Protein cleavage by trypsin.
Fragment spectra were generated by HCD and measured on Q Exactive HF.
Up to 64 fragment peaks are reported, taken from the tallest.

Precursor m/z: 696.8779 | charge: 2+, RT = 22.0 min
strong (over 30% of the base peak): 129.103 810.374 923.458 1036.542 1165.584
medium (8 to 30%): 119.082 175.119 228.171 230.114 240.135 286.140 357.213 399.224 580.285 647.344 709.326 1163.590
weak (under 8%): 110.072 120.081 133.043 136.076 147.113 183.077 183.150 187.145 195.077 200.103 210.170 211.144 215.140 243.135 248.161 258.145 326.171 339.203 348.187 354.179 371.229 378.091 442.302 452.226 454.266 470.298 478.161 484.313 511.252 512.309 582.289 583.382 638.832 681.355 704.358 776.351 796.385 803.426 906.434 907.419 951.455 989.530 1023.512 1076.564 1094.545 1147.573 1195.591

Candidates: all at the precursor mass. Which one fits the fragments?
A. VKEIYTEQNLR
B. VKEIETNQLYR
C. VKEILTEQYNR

Candidate C.

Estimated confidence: 99%
Ion assignments: 136.076 immonium Y | 175.119 y1 | 187.145 internal LT-CO | 211.144 b2-NH3 | 215.140 internal LT | 228.171 b2 | 240.135 internal KE-H2O | 243.135 internal EI | 258.145 internal KE | 339.203 b3-H2O | 357.213 b3 | 371.229 internal KEI | 442.302 a4 | 452.226 y3 | 470.298 b4 | 484.313 internal KEIL | 580.285 y4 | 583.382 b5 | 638.832 y10-NH3++ | 647.344 y10++ | 709.326 y5 | 810.374 y6 | 906.434 y7-NH3 | 923.458 y7 | 1036.542 y8 | 1147.573 y9-H2O | 1165.584 y9